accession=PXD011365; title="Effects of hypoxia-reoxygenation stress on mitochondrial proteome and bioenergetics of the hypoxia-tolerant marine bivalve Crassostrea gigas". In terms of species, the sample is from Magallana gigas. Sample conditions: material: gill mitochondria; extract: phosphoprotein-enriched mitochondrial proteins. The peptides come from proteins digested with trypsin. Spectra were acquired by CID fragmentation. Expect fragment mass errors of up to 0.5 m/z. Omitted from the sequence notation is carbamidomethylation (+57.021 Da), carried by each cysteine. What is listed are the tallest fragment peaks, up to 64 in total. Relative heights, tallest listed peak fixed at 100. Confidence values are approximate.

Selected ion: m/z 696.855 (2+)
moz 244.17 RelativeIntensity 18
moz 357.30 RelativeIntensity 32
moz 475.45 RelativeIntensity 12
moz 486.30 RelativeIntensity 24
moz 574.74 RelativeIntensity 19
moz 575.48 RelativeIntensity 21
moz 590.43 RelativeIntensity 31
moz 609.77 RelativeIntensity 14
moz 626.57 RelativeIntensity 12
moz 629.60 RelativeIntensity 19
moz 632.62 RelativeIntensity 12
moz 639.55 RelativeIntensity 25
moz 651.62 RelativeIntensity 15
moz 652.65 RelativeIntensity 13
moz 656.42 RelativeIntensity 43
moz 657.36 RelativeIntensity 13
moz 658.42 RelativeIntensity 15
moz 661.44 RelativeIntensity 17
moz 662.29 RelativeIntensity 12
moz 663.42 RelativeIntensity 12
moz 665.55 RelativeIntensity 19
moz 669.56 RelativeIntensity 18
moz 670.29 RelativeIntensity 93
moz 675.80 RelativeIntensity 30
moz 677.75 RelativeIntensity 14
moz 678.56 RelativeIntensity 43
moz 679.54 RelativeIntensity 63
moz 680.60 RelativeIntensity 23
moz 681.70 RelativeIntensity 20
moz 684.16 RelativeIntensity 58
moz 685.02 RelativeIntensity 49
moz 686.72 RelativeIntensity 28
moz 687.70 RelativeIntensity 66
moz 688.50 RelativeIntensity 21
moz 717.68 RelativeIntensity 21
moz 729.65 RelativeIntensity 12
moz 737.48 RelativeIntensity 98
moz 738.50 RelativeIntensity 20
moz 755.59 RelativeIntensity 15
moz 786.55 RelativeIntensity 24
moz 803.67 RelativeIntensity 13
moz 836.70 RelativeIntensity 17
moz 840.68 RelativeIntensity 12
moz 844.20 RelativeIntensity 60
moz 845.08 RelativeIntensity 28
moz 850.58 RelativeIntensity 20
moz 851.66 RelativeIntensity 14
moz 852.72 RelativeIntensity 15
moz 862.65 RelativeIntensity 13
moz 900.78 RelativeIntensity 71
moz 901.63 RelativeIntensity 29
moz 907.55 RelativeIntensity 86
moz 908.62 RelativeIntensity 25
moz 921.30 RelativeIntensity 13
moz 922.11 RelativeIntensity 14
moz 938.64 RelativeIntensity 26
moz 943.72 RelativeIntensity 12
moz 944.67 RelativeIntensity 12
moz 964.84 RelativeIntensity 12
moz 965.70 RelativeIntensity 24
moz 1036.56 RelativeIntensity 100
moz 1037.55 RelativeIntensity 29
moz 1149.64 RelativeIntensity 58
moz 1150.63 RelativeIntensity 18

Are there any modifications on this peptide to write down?
No.

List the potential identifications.
  NEIEGIFDTLNK (99%)

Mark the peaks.
- y9+, 1036.56
- y6+, 737.48
- y8+, 907.55
- parent-H2O++, 687.70
- y10+, 1149.64
- b6+, 656.42
- b3+, 357.30
- y5+, 590.43
- y9+ isotope, 1037.55
- y8+ isotope, 908.62
- b4+, 486.30
- y10++, 575.48
- y7+, 850.58
- y6+ isotope, 738.50
- y10+ isotope, 1150.63
- b2+, 244.17
- y7+ isotope, 851.66
- b6+ isotope, 657.36
- y4+, 475.45

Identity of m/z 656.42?
The peak at m/z 656.42 is b6+: the first 6 residues (NEIEGI), charge 1+.

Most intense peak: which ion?
m/z: 1036.56 | Ion: y9+ | Description: the last 9 residues (EGIFDTLNK), charge 1+

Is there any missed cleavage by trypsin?
Zero missed sites.

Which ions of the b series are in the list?
b2, b3, b4 and b6.